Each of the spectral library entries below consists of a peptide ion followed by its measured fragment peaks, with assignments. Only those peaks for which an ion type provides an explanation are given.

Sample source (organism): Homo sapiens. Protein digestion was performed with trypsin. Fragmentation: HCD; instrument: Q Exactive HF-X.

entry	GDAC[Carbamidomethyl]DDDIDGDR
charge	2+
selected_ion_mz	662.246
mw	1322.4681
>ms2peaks
(133.044, 55) "immonium C(cam)"
(145.062, 8) "a2"
(158.093, 2) "y1-NH3"
(159.078, 3) "int(DA-CO)"
(173.057, 27) "b2"
(175.120, 39) "y1"
(187.073, 3) "int(DA)"
(204.081, 11) "int(AC[Carbamidomethyl]-CO)"
(216.100, 9) "a3"
(226.083, 8) "b3-H2O"
(232.077, 24) "int(AC[Carbamidomethyl])"
(244.094, 31) "b3"
(248.073, 2) "int(C[Carbamidomethyl]D-CO)"
(276.067, 18) "int(C[Carbamidomethyl]D)"
(290.149, 4) "y2"
(346.090, 2) "int(DDD)"
(347.106, 7) "int(DAC[Carbamidomethyl])"
(347.170, 80) "y3"
(376.134, 4) "a4"
(391.094, 9) "int(C[Carbamidomethyl]DD)"
(404.128, 6) "b4"
(445.173, 3) "y4-NH3"
(462.132, 4) "int(DAC[Carbamidomethyl]D)"
(462.197, 55) "y4"
(501.141, 2) "b5-H2O"
(506.123, 8) "int(C[Carbamidomethyl]DDD)"
(519.151, 2) "b5"
(531.696, 9) "y9-H2O 2+"
(540.702, 28) "y9 2+"
(575.282, 37) "y5"
(690.311, 38) "y6"
(749.203, 2) "b7"
(805.337, 50) "y7"
(902.348, 6) "y8-H2O"
(920.365, 100) "y8"
(1063.380, 5) "y9-NH3"
(1080.398, 32) "y9"
(1151.444, 7) "y10"
//
Conf.: 0.99

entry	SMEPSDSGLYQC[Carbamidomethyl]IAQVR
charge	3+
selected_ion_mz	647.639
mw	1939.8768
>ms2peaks
(101.072, 12) "immonium Q"
(102.056, 10) "immonium E"
(133.045, 15) "immonium C(cam)"
(136.077, 100) "immonium Y"
(175.120, 27) "y1"
(191.087, 58) "a2"
(219.081, 46) "b2"
(274.188, 16) "y2"
(292.131, 11) "int(YQ)"
(300.122, 14) "int(PSD)"
(348.126, 17) "b3"
(387.153, 11) "int(PSDS)"
(402.250, 20) "y3"
(473.286, 68) "y4"
(586.371, 34) "y5"
(746.401, 55) "y6"
(791.292, 11) "b8"
(797.398, 14) "y14 2+"
(874.460, 35) "y7"
(1037.528, 18) "y8"
//
Conf.: 0.99

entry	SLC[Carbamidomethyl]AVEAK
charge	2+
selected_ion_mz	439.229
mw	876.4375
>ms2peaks
(102.056, 14) "immonium E"
(129.103, 53) "y1-H2O"
(130.087, 34) "y1-NH3"
(133.044, 36) "immonium C(cam)"
(147.114, 48) "y1"
(173.130, 100) "a2"
(201.125, 13) "b2"
(218.151, 14) "y2"
(329.185, 9) "y3-H2O"
(347.194, 8) "y3"
(446.261, 7) "y4"
(517.300, 18) "y5"
(677.332, 33) "y6"
//
Conf.: 0.99